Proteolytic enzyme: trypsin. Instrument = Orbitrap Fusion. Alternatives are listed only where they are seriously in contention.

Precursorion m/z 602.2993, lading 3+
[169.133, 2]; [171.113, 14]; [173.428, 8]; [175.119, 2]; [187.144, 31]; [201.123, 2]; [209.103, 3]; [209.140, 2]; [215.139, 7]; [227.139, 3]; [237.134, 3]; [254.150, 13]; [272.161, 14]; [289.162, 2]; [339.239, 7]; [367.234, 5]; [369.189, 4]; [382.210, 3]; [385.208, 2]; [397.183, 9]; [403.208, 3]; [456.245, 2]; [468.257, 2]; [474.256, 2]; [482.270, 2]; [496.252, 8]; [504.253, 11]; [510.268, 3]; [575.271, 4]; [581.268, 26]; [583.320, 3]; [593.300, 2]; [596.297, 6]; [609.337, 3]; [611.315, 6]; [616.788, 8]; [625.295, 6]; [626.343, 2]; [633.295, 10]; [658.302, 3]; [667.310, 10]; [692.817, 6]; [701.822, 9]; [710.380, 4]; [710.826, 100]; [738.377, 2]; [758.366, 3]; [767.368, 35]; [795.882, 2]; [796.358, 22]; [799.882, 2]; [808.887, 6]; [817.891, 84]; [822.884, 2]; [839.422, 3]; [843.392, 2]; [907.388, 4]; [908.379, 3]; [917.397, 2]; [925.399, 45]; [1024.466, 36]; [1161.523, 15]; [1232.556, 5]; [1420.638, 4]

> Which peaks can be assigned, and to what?
y1+ at 175.119; y2+ at 289.162; y3+ at 403.208; y4+ at 504.253; y5+ at 633.295; y6+ at 796.358; y7+ at 925.399; y8+ at 1024.466; y9+ at 1161.523; y9++ at 581.268; y10+ at 1232.556; y10++ at 616.788; y11++ at 667.310; y12+ at 1420.638; y12++ at 710.826; y13++ at 767.368; y14++ at 817.891; b2+ at 171.113; b3+ at 272.161; y7-H2O+ at 907.388; y7-NH3+ at 908.379; y11-H2O++ at 658.302; y12-H2O++ at 701.822; y13-H2O++ at 758.366; y14-H2O++ at 808.887; b3-H2O+ at 254.150; b4-H2O+ at 367.234; b8-H2O++ at 382.210; p-H2O+++ at 596.297; internal IT-CO at 187.144; internal IS at 201.123; internal AH at 209.103; internal HV-CO at 209.140; internal IT at 215.139; internal HV at 237.134; internal STAH at 397.183

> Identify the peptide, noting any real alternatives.
GITISTAHVEYETNNR (very high)

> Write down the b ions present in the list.
b2 and b3.